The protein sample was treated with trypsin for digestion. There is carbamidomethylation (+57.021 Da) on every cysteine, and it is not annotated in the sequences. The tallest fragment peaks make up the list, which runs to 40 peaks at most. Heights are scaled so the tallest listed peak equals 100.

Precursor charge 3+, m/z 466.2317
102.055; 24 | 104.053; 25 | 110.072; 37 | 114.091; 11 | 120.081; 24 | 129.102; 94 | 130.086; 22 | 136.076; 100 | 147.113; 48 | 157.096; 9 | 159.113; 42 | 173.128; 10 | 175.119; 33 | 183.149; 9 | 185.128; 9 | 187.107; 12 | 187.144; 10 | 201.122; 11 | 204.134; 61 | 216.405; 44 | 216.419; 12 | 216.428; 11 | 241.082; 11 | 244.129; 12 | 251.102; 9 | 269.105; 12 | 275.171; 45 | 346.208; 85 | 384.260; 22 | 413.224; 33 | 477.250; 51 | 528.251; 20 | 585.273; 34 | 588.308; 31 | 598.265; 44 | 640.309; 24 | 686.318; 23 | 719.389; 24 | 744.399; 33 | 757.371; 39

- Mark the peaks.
  E immonium (102.055), M immonium (104.053), F immonium (120.081), y1-H2O (129.102), y1-NH3 (130.086), y1 (147.113), y2-NH3 (187.107), y2 (204.134), y3 (275.171), y4 (346.208), b4 (384.260), y6 (640.309), b7 (757.371)

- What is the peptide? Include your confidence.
  1) KVGVEEDFM(+15.99)AAGK (99%)

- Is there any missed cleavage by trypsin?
  1 altogether: after K1.

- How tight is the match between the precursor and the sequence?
  Using the theoretical m/z of 466.2307, one obtains an error of +2.0 ppm.

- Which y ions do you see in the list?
  y1, y2, y3, y4 and y6.